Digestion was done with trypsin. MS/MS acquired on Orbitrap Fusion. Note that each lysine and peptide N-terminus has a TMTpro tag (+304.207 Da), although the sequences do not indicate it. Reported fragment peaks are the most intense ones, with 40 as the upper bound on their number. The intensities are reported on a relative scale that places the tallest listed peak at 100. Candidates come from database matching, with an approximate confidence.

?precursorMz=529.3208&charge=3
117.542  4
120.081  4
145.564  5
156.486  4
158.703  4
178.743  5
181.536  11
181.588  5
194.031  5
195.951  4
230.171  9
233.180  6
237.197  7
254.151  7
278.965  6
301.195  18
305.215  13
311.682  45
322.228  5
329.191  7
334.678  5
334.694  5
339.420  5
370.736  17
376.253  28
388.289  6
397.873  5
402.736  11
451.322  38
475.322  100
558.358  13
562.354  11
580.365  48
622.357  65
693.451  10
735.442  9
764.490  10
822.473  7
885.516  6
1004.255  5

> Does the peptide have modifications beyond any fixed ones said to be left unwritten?
Yes, this peptide has oxidation on M3.

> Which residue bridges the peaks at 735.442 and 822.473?
Here the gap is 87.031, a match for serine (S) with its residue mass of 87.032.

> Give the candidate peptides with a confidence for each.
AVM[+15.9949]ISAIEK
ID confidence: confident, 99%

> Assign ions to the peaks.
{"305.22": "intact tag", "376.25": "b1", "451.32": "y1", "475.32": "b2", "558.36": "b3-CH4SO", "562.35": "y2-H2O", "580.37": "y2", "622.36": "b3", "693.45": "y3", "735.44": "b4", "764.49": "y4", "822.47": "b5"}

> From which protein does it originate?
Splicing factor 3B subunit 3 (Sf3b3, Q921M3), residues 129 to 137.

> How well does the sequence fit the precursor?
With a calculated m/z of 529.3208, the error comes to 0.0 ppm.

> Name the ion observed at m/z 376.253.
mz=376.253; ion=b1; description=the first residue (A), charge 1+